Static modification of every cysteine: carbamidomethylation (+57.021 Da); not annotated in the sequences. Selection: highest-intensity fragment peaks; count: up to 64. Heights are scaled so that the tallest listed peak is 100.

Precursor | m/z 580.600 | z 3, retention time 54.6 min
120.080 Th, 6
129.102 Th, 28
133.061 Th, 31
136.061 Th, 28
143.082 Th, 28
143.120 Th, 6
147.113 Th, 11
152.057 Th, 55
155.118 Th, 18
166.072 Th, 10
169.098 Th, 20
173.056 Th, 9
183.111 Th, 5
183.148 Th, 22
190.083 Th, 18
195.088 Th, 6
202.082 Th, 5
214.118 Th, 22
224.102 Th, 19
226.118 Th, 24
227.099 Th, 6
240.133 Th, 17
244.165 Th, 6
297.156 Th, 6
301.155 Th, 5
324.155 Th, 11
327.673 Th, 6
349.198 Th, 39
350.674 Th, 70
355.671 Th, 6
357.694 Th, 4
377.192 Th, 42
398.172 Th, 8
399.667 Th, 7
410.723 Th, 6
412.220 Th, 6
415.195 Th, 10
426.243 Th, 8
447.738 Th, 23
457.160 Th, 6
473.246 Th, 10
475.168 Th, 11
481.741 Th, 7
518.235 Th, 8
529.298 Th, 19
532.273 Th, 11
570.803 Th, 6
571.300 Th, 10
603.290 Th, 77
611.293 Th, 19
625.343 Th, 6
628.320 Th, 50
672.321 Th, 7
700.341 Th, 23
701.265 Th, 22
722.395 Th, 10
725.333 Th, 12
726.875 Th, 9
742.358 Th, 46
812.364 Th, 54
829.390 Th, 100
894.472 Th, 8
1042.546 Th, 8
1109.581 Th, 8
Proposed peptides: {"S[Phospho]LGHPEPLSNGRPQGN": "very strong"}
Modified residues: phosphorylation on S1
Molecular formula: C69H111N24O27P
Theoretical neutral mass: 1738.7788 Da
Bonds covered: 10 of 15
Fragment ions:
133.061 → y1+
173.056 → y2-NH3+
183.111 → b2-H3PO4+
190.083 → y2+
195.088 → int(GH)
202.082 → int(SN)
226.118 → int(PQ)
240.133 → b3-H3PO4+
324.155 → int(PEP)
350.674 → b7-H3PO4++
377.192 → b4-H3PO4+
398.172 → y4-NH3+
399.667 → b7++
412.220 → int(PLSN)
415.195 → y4+
457.160 → b4-H2O+
475.168 → b4+
571.300 → y5+
603.290 → b6-H3PO4+
611.293 → y6-NH3+
625.343 → int(PLSNGR)
628.320 → y6+
700.341 → b7-H3PO4+
701.265 → b6+
725.333 → y7-NH3+
726.875 → b14-H3PO4++
742.358 → y7+
812.364 → y8-NH3+
829.390 → y8+

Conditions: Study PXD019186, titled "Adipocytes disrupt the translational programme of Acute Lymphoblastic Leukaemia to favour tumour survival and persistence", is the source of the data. Sample origin: Homo sapiens. The study asks how bone marrow adipocytes change the signalling of acute lymphoblastic leukaemia cells. Nalm-6 cells were co-cultured with 3T3-L1 adipocytes or pre-adipocytes for 24 or 72 h, then profiled by label-free phosphoproteomics. There were two biological replicates per condition, each injected twice. Recorded for this sample: strain: Nalm-6; material: leukaemia cells isolated from co-culture; health: acute lymphoblastic leukaemia; medium: RPMI 1640 with 10% FBS; extract: phosphopeptides (TiO2 enrichment). Digested with trypsin. Mass spectrometer used: Q Exactive.